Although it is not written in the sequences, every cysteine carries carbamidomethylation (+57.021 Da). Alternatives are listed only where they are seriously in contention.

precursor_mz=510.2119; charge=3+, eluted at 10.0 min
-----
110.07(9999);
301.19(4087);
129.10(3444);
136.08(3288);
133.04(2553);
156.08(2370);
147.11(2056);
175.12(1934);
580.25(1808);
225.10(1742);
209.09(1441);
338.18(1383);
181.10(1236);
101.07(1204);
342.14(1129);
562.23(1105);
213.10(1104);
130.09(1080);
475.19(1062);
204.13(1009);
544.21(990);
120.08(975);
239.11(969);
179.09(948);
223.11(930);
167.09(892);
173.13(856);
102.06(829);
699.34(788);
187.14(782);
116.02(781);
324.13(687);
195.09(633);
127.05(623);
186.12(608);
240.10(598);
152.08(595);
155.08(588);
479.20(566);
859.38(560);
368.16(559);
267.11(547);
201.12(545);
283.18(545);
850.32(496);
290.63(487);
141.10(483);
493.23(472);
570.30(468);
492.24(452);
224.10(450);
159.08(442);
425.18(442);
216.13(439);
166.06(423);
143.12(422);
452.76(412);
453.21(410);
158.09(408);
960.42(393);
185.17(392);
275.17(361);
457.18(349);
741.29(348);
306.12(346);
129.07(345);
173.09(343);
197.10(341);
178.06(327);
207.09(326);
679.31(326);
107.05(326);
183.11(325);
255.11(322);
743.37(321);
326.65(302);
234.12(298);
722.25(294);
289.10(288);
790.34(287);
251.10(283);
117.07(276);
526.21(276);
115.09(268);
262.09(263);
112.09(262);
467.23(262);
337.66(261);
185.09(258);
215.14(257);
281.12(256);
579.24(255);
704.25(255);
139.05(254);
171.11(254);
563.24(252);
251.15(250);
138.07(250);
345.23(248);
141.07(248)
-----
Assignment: HSSYSCQVTHEGH
Confidence: 99%
PTMs: only the fixed ones | Formula: C62H89N21O23S | Calculated mass: 1527.6161 Da | Precursor mass error: -1.4 ppm | Matched intensity: 46% | Bond coverage: 10 of 12 | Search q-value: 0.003 | Measured neutral mass: 1527.614 Da | Peptide ends: one end was not made by the enzyme | Residues whose order the peaks leave open: H1-S2, S3-Y4
Explained peaks:
y1: 156.08
y2: 213.10
y3: 342.14
y4: 479.20
y4^2+: 240.10
y5: 580.25
y5^2+: 290.63
y6: 679.31
b2: 225.10
b4: 475.19
b5: 562.23
b6: 722.25
b7: 850.32
y1-H2O: 138.07
y2-H2O: 195.09
y3-H2O: 324.13
y7-NH3: 790.34
b2-H2O: 207.09
b4-H2O: 457.18
b5-H2O: 544.21
b6-H2O: 704.25
a2: 197.10
int. VTH: 338.18
int. THE: 368.16
int. THEG: 425.18
int. VTHE: 467.23
Q immonium: 101.07
E immonium: 102.06
H immonium: 110.07
C(cam) immonium: 133.04
Y immonium: 136.08

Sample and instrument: Peptides were generated by digestion with trypsin. Which instrument and fragmentation? Q Exactive HF and HCD.